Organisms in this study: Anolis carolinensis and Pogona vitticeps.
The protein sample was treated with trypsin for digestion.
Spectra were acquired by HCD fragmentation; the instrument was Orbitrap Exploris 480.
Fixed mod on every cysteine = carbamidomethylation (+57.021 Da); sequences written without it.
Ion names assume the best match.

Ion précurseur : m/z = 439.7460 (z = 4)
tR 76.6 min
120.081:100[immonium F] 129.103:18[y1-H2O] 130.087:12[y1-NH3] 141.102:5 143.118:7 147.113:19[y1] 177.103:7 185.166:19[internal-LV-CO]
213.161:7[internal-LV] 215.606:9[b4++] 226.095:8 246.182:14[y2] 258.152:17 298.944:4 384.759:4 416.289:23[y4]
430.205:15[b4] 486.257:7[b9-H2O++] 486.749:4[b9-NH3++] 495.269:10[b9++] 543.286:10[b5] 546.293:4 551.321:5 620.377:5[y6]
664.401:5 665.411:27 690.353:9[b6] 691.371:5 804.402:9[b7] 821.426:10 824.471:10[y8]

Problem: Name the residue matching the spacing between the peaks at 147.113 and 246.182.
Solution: The distance between the peaks is 99.069, which fits the residue mass of valine (V), 99.068.

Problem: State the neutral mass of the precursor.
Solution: M = (m/z − 1.00728) × 4 = 1754.955 Da.

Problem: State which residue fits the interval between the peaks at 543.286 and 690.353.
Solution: The match is phenylalanine (F): gap 147.067, residue mass 147.068.

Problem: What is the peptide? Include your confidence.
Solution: SARDIFNKGFGFGLVK (confidence 99%)

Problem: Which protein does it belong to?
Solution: Non-selective voltage-gated ion channel VDAC2 (VDAC2, A0A803TD02, Anolis carolinensis), residues 49 to 64 (not unique: other genes encoding it, 1).

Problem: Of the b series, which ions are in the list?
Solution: b4, b5, b6, b7 and b9.